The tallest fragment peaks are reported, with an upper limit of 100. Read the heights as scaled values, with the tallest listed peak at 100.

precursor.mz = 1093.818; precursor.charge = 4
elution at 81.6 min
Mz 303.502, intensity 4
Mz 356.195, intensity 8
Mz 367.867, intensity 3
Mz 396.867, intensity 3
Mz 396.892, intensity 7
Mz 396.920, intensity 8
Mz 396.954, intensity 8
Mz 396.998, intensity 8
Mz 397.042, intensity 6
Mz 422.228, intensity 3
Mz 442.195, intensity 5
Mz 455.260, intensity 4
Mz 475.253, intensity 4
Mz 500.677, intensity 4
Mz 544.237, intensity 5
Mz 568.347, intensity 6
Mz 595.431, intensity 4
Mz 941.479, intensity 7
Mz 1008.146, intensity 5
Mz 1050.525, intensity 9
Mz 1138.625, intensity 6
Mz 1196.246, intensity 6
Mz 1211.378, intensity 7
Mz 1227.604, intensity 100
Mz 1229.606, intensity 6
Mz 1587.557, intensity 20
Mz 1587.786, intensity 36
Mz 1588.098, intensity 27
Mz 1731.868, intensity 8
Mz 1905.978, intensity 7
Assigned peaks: 422.228 (y4), 1227.604 (y11), 356.195 (b3), 455.260 (b4), 568.347 (b5), 442.195 (int PSEQ)
Top hit: QNIVILEVNNPSEQILNESQIIISNDNIPTTELTYTSSK
Confidence: possible

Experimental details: Sample from Schistosoma mansoni. The digesting enzyme was trypsin.